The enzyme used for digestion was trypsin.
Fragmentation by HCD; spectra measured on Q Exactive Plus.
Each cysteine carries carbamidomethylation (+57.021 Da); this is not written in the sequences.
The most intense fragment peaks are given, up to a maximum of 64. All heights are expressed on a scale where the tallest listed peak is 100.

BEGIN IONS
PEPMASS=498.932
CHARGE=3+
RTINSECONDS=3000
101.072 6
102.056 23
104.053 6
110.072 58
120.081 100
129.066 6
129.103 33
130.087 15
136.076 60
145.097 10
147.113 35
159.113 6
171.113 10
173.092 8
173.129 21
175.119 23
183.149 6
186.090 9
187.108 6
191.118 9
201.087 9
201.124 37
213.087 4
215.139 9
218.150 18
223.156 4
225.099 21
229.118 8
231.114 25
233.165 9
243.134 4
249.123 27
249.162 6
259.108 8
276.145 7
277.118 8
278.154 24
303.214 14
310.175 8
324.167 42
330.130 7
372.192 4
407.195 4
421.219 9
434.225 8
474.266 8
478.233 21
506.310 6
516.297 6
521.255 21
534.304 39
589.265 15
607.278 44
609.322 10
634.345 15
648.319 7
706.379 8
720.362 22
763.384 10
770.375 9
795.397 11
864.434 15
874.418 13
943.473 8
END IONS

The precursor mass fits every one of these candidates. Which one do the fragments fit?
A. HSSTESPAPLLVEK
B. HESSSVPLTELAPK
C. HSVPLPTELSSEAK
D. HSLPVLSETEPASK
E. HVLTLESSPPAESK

Answer: C

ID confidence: very strong
Explained peaks: 110.072 = immonium H | 324.167 = b3 | 534.304 = b5 | 201.124 = y2-NH3 | 147.113 = y1 | 129.103 = y1-H2O | 102.056 = immonium E | 521.255 = y5 | 225.099 = b2 | 218.150 = y2 | 130.087 = y1-NH3 | 864.434 = y8 | 634.345 = y6 | 763.384 = y7 | 421.219 = b4 | 943.473 = y9-H2O | 434.225 = y4 | 516.297 = b5-H2O | 506.310 = a5
Likely interfering peptide: EFIEAEMK, 2+, precursor 498.74. Ions: 277.118 = b2 | 278.154 = y2 | 407.195 = y3 | 478.233 = y4 | 607.278 = y5 | 720.362 = y6